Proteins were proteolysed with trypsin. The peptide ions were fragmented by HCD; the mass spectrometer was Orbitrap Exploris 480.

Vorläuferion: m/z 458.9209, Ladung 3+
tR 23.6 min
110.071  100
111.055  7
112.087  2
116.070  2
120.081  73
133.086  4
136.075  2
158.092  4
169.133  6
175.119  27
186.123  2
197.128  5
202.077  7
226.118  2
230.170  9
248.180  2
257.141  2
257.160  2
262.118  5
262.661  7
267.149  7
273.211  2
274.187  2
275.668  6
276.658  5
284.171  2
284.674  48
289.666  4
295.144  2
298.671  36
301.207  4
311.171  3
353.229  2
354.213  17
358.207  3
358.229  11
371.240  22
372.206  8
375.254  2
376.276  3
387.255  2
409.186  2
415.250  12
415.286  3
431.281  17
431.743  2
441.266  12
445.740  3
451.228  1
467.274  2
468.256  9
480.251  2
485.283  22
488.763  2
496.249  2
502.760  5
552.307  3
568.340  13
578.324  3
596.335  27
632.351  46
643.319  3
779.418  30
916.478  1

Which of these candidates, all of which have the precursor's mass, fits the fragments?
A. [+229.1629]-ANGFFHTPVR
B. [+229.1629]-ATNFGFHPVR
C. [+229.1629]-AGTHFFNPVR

C, peptide [+229.1629]-AGTHFFNPVR. Series b and y, matched ions: 7 for A, 6 for B and 15 for C.

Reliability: almost certain, 99%
Assignments:
110.071: immonium H
112.087: immonium R-NH3
120.081: immonium F
158.092: y1-NH3
169.133: internal PV-CO
175.119: y1
186.123: y3²⁺
197.128: internal PV
230.170: tag ion
257.160: y2-NH3
262.118: internal FN
267.149: internal FF-CO
273.211: a1
274.187: y2
289.666: b4-H2O²⁺
295.144: internal FF
298.671: b4²⁺
301.207: b1
311.171: internal NPV
353.229: y3-H2O
354.213: y3-NH3
358.229: b2
371.240: y3
372.206: b5²⁺
409.186: internal FFN
431.281: a3
441.266: b3-H2O
445.740: b6²⁺
467.274: y4-H2O
468.256: y4-NH3
485.283: y4
502.760: b7²⁺
568.340: a4
578.324: b4-H2O
596.335: b4
632.351: y5
779.418: y6
916.478: y7